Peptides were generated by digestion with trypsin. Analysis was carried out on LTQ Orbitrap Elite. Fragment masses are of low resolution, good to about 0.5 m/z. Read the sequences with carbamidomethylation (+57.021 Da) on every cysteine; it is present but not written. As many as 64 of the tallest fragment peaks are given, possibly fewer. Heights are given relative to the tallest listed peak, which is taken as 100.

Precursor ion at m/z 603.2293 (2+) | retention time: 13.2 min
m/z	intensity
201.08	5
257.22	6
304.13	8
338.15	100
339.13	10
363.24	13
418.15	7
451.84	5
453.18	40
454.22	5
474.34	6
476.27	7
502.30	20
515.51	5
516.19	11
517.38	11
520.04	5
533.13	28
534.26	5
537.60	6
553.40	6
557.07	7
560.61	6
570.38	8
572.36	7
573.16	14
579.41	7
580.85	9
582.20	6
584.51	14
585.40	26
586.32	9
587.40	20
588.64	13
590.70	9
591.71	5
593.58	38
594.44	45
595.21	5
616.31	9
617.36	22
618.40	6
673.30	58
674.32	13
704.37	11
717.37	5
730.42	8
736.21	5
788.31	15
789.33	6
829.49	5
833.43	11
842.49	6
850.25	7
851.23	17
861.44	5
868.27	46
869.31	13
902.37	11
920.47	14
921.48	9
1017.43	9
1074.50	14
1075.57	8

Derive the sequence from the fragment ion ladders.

The neutral mass of the precursor (m/z 603.2293, 2+) is 1204.444 Da.

y ladder (C-terminus first), start = water + proton (19.018):
y2 338.15: +319.13 = a gap that may be R + Y (this step gives no order)
y3 453.18: +115.03 = D
y4 616.31: +163.13 = Y
y5 673.30: +56.99 = G
y6 788.31: +115.01 = D
y7 902.37: +114.06 = N
y8 1017.43: +115.06 = D
y9 1074.50: +57.07 = G
From the final y ion to the full peptide (MH+): 130.95 = M

Here is the b series, read from the N-terminus and starting from a proton (1.007):
b(n) 304.13: +303.12 = a gap that may be F + R, or M(+15.99) + R (this step gives no order)
b(n) 418.15: +114.02 = N
b(n) 533.13: +114.98 = D
b(n) 868.27: +335.14 = a gap of unknown composition
Delta (MH+ - H2O - last b): 319.17 = a gap that may be R + Y (this step gives no order)

That gives MGDNDGYD<gap 319.13>; these steps do not settle the rest.

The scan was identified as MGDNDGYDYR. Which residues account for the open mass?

- YR: calculated 319.164, observed 319.13
Total: 1204.446 Da calculated, 1204.444 Da from the precursor.

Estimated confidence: 99%
Ion assignments: b3 = 304.13; y2 = 338.15; b4 = 418.15; y7^2+ = 451.84; y3 = 453.18; y3 iso1 = 454.22; b5-NH3 = 516.19; b5 = 533.13; b5 iso1 = 534.26; b6-NH3 = 573.16; p-H2O^2+ = 594.44; y4 = 616.31; y5 = 673.30; y5 iso1 = 674.32; b7-NH3 = 736.21; y6 = 788.31; y6 iso1 = 789.33; b8-H2O = 850.25; b8-NH3 = 851.23; b8 = 868.27; b8 iso1 = 869.31; y7 = 902.37; y8 = 1017.43; y9 = 1074.50; y9 iso1 = 1075.57